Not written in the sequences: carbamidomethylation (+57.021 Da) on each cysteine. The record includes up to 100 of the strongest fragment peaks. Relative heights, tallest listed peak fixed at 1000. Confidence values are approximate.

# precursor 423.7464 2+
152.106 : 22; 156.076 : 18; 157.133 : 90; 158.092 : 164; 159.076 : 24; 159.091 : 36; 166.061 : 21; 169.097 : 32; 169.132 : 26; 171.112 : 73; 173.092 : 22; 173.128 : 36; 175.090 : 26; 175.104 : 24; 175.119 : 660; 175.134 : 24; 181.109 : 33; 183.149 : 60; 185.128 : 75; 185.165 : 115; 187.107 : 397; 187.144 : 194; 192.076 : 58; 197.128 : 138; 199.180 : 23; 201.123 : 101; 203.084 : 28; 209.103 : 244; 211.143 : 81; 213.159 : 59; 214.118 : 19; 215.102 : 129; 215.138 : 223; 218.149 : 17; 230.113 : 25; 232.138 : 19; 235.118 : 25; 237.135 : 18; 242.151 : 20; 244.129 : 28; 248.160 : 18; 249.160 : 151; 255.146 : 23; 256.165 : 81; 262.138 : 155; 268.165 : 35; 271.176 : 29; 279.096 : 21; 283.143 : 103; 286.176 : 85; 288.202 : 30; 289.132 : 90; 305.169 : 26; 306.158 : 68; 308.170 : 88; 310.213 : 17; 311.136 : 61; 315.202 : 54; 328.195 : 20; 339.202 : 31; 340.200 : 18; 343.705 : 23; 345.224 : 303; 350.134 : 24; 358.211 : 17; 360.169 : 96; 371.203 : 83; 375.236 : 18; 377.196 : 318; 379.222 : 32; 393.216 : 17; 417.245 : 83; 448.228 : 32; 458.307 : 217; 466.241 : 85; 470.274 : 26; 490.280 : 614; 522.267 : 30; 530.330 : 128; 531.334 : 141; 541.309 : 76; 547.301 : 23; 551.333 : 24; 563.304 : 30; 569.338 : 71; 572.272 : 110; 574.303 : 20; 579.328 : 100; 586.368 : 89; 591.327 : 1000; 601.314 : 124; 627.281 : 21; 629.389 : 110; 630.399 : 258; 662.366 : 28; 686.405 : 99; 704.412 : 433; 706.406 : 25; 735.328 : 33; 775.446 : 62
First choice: AALTLAMR (0.99)
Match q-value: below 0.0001 | Organism: Ruegeria pomeroyi | Order taken from the database: none
Peak assignments: 158.092 y1-NH3; 175.119 y1; 256.165 b3; 268.165 int. ALT-H2O; 286.176 int. ALT; 289.132 y2-NH3; 306.158 y2; 339.202 b4-H2O; 343.705 y6-H2O 2+; 360.169 y3-NH3; 377.196 y3; 379.222 y7-H2O 2+; 490.280 y4; 574.303 y5-NH3; 591.327 y5; 686.405 y6-H2O; 704.412 y6; 775.446 y7

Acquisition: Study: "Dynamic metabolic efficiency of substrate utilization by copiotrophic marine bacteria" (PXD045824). The study covers Alteromonas macleodii and Ruegeria pomeroyi DSS-3. The sample: strain: DSS-3; material: cells; medium: acetate. enzyme=trypsin. The spectra were recorded on Orbitrap Fusion.